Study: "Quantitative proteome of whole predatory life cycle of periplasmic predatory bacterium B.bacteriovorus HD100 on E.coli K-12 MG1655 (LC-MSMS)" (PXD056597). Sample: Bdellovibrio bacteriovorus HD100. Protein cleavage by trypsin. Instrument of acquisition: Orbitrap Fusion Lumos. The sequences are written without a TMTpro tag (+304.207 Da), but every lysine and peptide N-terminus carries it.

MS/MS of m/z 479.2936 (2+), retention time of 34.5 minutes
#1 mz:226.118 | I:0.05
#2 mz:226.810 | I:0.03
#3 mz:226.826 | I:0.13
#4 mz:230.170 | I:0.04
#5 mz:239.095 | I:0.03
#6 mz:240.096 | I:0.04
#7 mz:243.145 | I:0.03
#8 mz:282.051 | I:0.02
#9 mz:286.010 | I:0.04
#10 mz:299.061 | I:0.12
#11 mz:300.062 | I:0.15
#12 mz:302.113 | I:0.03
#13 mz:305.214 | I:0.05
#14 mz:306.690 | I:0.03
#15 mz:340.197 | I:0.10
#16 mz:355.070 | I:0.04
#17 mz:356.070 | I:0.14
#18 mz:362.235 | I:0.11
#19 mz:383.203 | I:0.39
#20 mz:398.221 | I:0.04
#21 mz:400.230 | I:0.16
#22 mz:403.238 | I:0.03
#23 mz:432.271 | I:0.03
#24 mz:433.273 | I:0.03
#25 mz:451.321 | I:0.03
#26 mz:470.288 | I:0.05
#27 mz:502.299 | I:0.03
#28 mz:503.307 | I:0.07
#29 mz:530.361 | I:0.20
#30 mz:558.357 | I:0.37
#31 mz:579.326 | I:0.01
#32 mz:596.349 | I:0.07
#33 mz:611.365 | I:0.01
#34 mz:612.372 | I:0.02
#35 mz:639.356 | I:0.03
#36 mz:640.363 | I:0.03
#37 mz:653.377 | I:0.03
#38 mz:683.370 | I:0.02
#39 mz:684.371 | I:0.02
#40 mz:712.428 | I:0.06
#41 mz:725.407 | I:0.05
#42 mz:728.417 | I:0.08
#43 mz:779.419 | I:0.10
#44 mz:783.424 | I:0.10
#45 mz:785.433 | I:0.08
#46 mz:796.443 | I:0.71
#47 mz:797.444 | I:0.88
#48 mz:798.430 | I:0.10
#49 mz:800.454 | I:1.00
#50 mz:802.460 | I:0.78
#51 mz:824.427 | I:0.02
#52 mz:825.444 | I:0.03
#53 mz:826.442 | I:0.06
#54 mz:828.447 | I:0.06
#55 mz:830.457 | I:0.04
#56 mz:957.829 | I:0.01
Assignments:
400.230 y_4
596.349 y_6 +PV
362.235 b_1 +G
558.357 b_3 +PV
712.428 b_5 +PG
383.203 y_4-NH3
579.326 y_6-NH3
530.361 a_3
470.288 precursor-H2O++
226.118 int(PGA)
305.214 intact tag
Interpretation: GPVPGAR [favoured]
Measured neutral mass: 956.573 Da